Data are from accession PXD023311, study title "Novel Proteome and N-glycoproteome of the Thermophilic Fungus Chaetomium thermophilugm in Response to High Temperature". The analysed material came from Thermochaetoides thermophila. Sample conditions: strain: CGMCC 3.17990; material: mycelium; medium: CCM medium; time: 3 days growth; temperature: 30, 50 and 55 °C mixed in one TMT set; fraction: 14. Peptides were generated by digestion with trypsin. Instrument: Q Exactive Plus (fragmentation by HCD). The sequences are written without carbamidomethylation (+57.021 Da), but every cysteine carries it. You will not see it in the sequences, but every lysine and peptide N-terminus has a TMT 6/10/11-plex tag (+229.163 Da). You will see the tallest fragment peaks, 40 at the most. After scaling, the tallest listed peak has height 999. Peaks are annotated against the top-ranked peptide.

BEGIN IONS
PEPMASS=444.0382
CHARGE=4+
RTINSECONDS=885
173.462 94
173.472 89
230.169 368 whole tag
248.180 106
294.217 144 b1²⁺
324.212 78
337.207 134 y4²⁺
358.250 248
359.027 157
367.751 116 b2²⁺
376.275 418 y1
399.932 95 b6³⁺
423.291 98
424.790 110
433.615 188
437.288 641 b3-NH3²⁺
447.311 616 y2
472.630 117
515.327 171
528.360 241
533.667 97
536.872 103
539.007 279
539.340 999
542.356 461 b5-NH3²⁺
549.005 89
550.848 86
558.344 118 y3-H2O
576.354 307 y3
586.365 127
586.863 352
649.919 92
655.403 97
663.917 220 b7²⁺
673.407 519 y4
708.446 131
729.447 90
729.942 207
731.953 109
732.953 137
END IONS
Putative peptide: KFRPLPEAK
Match probability: 99%
Also possible: -
PTMs: only the fixed ones; Theoretical neutral mass: 1772.1281 Da; Explained intensity: 47%; Bond coverage: 6 of 8; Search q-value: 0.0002; Protein: OPA3-like protein (CTHT_0054020, G0SBL6); Taxon: Chaetomium thermophilum